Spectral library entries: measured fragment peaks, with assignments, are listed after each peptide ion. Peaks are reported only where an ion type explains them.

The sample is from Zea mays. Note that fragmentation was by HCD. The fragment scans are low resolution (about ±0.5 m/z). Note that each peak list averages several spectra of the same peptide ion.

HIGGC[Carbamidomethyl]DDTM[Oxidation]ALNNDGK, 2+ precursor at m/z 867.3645
186.2	6	y(2)-18
204.1	28	y(2)
223.2	100	a(2)
251.2	66	b(2)
290.2	9	b(3)-18
319.3	13	y(3)
365.3	4	b(4)
416.3	6	y(4)-17
433.3	14	y(4)
530.3	11	y(5)-17
547.3	30	y(5)
548.3	6	y(5) isotope
640.4	10	b(6)
643.4	5	y(6)-17
660.4	16	y(6)
731.5	13	y(7)
755.4	14	b(7)
756.4	5	b(7) isotope
838.4	5	b(8)-18
856.4	7	b(8)
858.8	13	p-18(2+)
979.5	9	y(9)
1003.5	9	b(9)
1074.5	12	b(10)
1094.6	6	y(10)
1187.6	14	b(11)
1188.6	5	b(11) isotope
1301.6	6	b(12)
1466.7	13	y(14)-17
1467.7	6	y(14)-17 isotope
1483.7	30	y(14)
1484.7	19	y(14) isotope
1530.7	5	b(14)
1531.8	4	b(14) isotope
How sure: 99%

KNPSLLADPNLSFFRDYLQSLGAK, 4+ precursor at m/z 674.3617
130.2	5	y(1)-17
147.1	11	y(1)
200.3	5	y(2)-18
218.1	7	y(2)
243.2	7	b(2)
275.2	18	y(3)
327.2	6	b(6)(2+)
388.3	9	y(4)
475.4	13	y(5)
522.4	5	b(5)-18
523.3	13	b(5)-17
540.4	43	b(5)
541.4	10	b(5) isotope
603.4	9	y(6)
619.6	38	y(16)(3+)
636.4	10	b(6)-17
649.7	10	y(11)(2+)
653.5	26	b(6)
654.5	7	b(6) isotope
716.5	5	y(7)
723.2	29	y(12)(2+)
766.7	85	y(13)(2+)
823.2	63	y(14)(2+)
839.6	38	b(8)
840.6	11	b(8) isotope
880.2	55	y(15)(2+)
928.8	100	y(16)(2+)
986.1	11	y(17)(2+)
1021.8	15	y(18)(2+)
1050.7	8	b(10)
How sure: 99%

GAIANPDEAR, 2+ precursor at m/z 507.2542
214.2	2	a(3)
285.2	4	a(4)
351.2	2	y(6)(2+)
410.2	2	b(5)-17
490.3	7	y(4)
569.3	2	y(5)-18
570.3	7	y(5)-17
587.4	100	y(5)
588.3	23	y(5) isotope
684.4	9	y(6)-17
772.4	80	y(7)
885.5	6	y(8)
886.5	2	y(8) isotope
How sure: 99%